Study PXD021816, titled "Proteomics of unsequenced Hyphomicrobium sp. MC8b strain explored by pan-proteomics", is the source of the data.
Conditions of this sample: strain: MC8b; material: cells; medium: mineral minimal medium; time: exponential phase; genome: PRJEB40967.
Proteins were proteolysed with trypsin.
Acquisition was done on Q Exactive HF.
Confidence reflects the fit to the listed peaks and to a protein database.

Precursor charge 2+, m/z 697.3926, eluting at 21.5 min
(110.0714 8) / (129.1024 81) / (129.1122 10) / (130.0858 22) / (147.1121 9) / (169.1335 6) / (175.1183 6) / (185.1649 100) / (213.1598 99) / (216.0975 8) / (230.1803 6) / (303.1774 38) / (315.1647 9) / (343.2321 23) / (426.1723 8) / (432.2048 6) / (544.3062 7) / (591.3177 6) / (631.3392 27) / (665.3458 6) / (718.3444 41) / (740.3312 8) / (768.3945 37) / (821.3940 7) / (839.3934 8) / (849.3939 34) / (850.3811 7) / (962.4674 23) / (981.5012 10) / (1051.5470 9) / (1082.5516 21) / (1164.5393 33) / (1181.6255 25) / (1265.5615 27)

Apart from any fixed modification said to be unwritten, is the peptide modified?
Negative.

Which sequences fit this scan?
1. VIVTNVHSSNPVK	0.99

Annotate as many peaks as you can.
110.0714 = immonium H; 129.1024 = y1-H2O; 130.0858 = y1-NH3; 147.1121 = y1; 185.1649 = a2; 213.1598 = b2; 216.0975 = int. TN; 315.1647 = int. VTN; 343.2321 = y3; 426.1723 = int. HSSN; 544.3062 = y5; 591.3177 = y11²⁺; 631.3392 = y6; 768.3945 = y7; 981.5012 = y9; 1051.5470 = b10; 1082.5516 = y10; 1181.6255 = y11

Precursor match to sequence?
The mass error is -1.3 ppm, as the calculated m/z is 697.3935.

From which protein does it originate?
Methyltransferase domain-containing protein (SAMN04488557_3936, A0A1I7NW62, Hyphomicrobium facile), residues 404 to 416; number of other genes with the same peptide: 1.

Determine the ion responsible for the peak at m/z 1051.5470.
m/z 1051.5470 is b10: the first 10 residues (VIVTNVHSSN), charge 1+.